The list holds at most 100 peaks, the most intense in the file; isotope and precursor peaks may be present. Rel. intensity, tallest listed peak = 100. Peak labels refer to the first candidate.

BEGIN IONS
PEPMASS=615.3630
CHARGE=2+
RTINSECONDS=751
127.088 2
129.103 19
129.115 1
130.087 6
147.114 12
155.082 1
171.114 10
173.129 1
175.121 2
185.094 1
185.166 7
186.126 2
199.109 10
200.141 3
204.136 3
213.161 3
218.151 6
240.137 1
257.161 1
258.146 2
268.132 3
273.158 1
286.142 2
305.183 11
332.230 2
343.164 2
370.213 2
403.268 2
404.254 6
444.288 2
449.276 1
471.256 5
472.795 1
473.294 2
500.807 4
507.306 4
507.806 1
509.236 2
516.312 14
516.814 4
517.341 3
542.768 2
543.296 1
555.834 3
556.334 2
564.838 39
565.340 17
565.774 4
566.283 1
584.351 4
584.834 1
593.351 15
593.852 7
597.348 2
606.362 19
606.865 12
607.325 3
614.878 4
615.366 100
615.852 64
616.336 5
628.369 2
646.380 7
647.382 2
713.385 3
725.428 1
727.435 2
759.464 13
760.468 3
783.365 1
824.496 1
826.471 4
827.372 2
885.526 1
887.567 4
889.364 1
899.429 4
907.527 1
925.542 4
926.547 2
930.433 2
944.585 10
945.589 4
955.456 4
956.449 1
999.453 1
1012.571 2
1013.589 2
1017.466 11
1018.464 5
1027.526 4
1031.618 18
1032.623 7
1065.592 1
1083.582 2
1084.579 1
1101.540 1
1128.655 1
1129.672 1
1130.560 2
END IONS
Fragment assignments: y1 (147.114) | y2 (218.151) | y3 (305.183) | y4 (404.254) | y5 (517.341) | y6 (646.380) | y7 (759.464) | y8 (887.567) | y8++ (444.288) | y9 (944.585) | y9++ (472.795) | y10 (1031.618) | y10++ (516.312) | y11 (1128.655) | y11++ (564.838) | b2 (199.109) | b3 (286.142) | b4 (343.164) | b5 (471.256) | b6 (584.351) | b7 (713.385) | b8 (826.471) | b9 (925.542) | b10 (1012.571) | y1-H2O (129.103) | y1-NH3 (130.087) | y2-H2O (200.141) | y6-H2O (628.369) | y10-H2O++ (507.306) | y11-H2O++ (555.834) | b3-H2O (268.132) | b9-H2O (907.527) | b11-H2O (1065.592) | a2 (171.114) | a3 (258.146) | p-H2O++ (606.362) | p++ (615.366) | int(PS) (185.094) | int(IV-CO) (185.166) | int(GK) (186.126) | int(IV) (213.161) | int(SGK) (273.158) | int(PSGK) (370.213) | y10-H2O++ 13C (507.806) | y10++ 13C (516.814) | y11-H2O++ 13C (556.334) | y11++ 13C (565.340) | p-H2O++ 13C (606.865) | y6 13C (647.382) | y7 13C (760.468) | b9 13C (926.547) | y9 13C (945.589) | y10 13C (1032.623)
Proposed peptide: TPSGKIEIVSAK
P(correct): 0.99
Modifications: none | Elemental formula: C54H96N14O18 | Theoretical neutral mass: 1228.7027 Da | Error: +7.1 ppm | Matched intensity: 70% | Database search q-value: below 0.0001 | Precursor neutral mass: 1228.711 Da

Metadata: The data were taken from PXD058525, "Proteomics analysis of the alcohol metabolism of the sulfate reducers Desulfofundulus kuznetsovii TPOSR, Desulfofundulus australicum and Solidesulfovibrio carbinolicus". Sample details: material: cells; genotype: wild type; treatment: electron donor: ethanol; dose: 20 mM; medium: sulfate basal medium with cobalt and vitamin B12; time: mid-exponential phase. Digestion of the proteins employed trypsin. The mass spectrometer used was Orbitrap Exploris 480, with HCD as the fragmentation method.